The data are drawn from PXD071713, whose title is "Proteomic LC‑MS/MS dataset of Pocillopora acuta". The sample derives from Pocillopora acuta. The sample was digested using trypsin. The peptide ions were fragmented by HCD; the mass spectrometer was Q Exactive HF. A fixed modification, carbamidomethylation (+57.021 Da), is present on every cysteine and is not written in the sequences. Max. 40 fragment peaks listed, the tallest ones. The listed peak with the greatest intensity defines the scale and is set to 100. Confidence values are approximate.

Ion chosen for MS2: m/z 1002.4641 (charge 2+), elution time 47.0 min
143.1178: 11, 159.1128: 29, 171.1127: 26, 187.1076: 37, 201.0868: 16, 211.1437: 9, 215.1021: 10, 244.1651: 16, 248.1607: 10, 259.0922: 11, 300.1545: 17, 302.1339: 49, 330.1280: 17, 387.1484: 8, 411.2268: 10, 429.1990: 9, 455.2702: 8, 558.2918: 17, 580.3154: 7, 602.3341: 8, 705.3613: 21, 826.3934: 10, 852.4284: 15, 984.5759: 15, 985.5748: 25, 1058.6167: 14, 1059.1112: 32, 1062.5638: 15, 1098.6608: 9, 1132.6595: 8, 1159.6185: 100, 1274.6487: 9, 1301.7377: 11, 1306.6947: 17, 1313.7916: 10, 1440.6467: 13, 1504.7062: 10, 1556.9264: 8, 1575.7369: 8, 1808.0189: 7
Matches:
1. VAEEADDDPPLFFFYTK - 99%
Mods: none | Precursor error: -3.2 ppm | Matched intensity: 51% | Backbone bonds with an ion: 12 of 16 | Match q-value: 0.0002 | Precursor neutral mass: 2002.914 Da | Order taken from the database: V1-A2, P10-L11, T16-K17
Explained peaks: y9 1159.6185 | b2 171.1127 | y5 705.3613 | int AEE 330.1280 | b3 300.1545 | y4 558.2918 | int AE 201.0868 | y8 1062.5638 | y6 852.4284 | int EE 259.0922 | a2 143.1178 | y12 1504.7062 | y2 248.1607 | y3 411.2268 | y10 1274.6487 | b4 429.1990 | int PL 211.1437 | int PPLFF 602.3341 | y13 1575.7369 | y9++ 580.3154